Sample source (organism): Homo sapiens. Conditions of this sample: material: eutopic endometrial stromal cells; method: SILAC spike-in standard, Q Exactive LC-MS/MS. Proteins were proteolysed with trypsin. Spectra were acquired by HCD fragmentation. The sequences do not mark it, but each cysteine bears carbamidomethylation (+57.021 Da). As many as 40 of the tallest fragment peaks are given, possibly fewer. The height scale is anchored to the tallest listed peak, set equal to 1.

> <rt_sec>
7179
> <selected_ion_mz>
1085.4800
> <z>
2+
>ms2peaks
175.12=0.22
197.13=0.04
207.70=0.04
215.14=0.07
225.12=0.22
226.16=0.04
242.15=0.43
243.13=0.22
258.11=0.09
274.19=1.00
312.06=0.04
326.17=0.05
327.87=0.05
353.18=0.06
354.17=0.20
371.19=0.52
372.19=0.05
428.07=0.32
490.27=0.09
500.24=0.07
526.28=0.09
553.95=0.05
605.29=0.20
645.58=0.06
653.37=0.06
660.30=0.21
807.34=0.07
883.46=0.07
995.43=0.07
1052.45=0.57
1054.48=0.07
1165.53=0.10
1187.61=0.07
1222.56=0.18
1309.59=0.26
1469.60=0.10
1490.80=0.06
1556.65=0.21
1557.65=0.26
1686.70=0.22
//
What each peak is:
175.12 y1
215.14 internal EL-CO
225.12 b2-NH3
242.15 b2
243.13 internal EL
258.11 internal QE
274.19 y2
353.18 b3-H2O
354.17 b3-NH3
371.19 b3
372.19 y3-NH3
490.27 y4
500.24 internal QELE
605.29 y5
807.34 y7
995.43 y9
1052.45 y10
1165.53 y11
1222.56 y12
1309.59 y13
1469.60 y14
1556.65 y15
1557.65 y15 M+1
Peptide candidates:
#1 LQELESCSGLGSTSDDTDVR as its M+1 isotope: 0.90
Calculated monoisotopic mass: 2167.9539 Da
Cleavages seen: 14 of 19
Protein: GTPase-activating protein and VPS9 domain-containing protein 1 (GAPVD1, Q14C86)
Protein positions: 735-754
Organism: Homo sapiens
Residues whose order the peaks leave open: L1-Q2, L4-E5, S12-T13, S14-D15, T17-D18